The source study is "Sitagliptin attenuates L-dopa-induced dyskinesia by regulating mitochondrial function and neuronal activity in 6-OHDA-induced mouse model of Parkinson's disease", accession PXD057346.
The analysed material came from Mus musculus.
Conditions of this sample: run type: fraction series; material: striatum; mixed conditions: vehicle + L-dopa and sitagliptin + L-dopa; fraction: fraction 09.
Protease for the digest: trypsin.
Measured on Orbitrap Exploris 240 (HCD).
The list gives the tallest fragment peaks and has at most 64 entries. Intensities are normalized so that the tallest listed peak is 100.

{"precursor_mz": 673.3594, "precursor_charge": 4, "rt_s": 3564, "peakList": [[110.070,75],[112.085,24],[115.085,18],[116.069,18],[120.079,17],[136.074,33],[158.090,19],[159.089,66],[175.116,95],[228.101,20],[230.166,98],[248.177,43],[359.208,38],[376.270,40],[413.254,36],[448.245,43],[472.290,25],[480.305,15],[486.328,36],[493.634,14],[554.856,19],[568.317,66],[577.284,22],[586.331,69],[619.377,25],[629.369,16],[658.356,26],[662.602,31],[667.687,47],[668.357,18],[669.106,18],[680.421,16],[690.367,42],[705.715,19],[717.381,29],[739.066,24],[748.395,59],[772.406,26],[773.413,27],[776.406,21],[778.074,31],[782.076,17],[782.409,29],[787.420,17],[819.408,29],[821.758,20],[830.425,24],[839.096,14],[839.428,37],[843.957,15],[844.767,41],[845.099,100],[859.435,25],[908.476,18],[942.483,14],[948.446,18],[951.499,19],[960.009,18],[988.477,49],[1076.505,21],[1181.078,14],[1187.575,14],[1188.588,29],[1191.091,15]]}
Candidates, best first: {"[TMT6plex]-ELNWSELRK[TMT6plex]QEELETATR": "99%"}
Modified residues: a TMT 6/10/11-plex tag on the N-terminus and a TMT 6/10/11-plex tag on K9
Chemical formula: C111[13C]8H194N30[15N]2O38
Calculated monoisotopic mass: 2689.4441 Da
Precursor error: -13.2 ppm
Matched intensity: 51%
Cleavages seen: 15 of 17
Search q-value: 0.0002
From protein: Glycerol-3-phosphate dehydrogenase, mitochondrial (Gpd2, Q64521)
Residues: 580-597
Observed mass: 2689.408 Da
Order taken from the database: L7-R8, A16-T17
Fragment assignments:
- 230.166: tag ion
- 175.116: y1
- 586.331: b3
- 568.317: y12^3+
- 159.089: W immonium
- 748.395: b14^3+
- 988.477: b6
- 667.687: b12^3+
- 448.245: y4
- 690.367: y6
- 359.208: b1
- 778.074: y17^3+
- 819.408: y7
- 717.381: y10^2+
- 782.409: b15^3+ isotope
- 772.406: b4
- 472.290: b2
- 859.435: b5
- 112.085: R-NH3 immonium
- 577.284: y5
- 1076.505: y9
- 158.090: y1-NH3
- 951.499: y14-NH3^2+
- 960.009: y14^2+
- 669.106: precursor-NH3^4+
- 948.446: y8
- 782.076: b15^3+